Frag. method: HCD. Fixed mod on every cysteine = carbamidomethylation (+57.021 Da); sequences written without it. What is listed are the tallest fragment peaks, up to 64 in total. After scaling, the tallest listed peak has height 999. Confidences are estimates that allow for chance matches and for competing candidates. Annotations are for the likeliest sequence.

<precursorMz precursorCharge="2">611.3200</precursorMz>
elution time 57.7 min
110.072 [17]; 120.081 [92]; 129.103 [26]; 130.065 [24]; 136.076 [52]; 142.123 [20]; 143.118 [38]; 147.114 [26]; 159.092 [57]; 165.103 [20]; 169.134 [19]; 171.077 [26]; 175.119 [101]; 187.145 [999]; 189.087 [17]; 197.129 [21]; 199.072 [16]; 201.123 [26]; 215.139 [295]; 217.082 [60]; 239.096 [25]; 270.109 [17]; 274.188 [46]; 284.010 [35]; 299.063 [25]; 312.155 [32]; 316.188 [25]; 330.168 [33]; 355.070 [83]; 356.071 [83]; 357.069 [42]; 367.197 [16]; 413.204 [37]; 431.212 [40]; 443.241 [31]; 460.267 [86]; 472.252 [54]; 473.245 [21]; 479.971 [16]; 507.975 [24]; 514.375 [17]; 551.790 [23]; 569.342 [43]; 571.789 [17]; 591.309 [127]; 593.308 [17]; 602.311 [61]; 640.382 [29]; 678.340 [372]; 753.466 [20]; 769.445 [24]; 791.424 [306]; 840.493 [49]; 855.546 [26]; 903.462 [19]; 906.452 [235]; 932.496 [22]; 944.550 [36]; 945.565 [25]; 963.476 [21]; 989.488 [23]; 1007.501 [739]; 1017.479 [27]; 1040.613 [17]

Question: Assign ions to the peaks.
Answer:
m/z 175.119: y1 +R
m/z 274.188: y2 +V
m/z 460.267: y3 +W
m/z 591.309: y4 +M
m/z 678.340: y5 +S
m/z 791.424: y6 +L
m/z 906.452: y7 +D
m/z 1007.501: y8 +T
m/z 215.139: b2 +TL
m/z 316.188: b3 +T
m/z 431.212: b4 +D
m/z 443.241: y3-NH3
m/z 989.488: y8-H2O
m/z 551.790: y9-H2O(2+)
m/z 197.129: b2-H2O
m/z 413.204: b4-H2O
m/z 187.145: a2
m/z 602.311: precursor-H2O(2+)
m/z 189.087: internal-TD-CO
m/z 199.072: internal-TD-H2O
m/z 201.123: internal-LS
m/z 217.082: internal-TD
m/z 312.155: internal-LTD-H2O
m/z 330.168: internal-LTD
m/z 159.092: immonium W

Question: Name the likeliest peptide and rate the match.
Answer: TLTDLSMWVR (99%)

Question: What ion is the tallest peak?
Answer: The ion a2 accounts for m/z 187.145: the first 2 residues (TL), charge 1+, minus CO.

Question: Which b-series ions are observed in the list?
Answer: b2, b3 and b4.

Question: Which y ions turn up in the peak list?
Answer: y1, y2, y3, y4, y5, y6, y7 and y8.

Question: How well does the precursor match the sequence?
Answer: The calculated m/z is 611.3184, so the error is +2.5 ppm.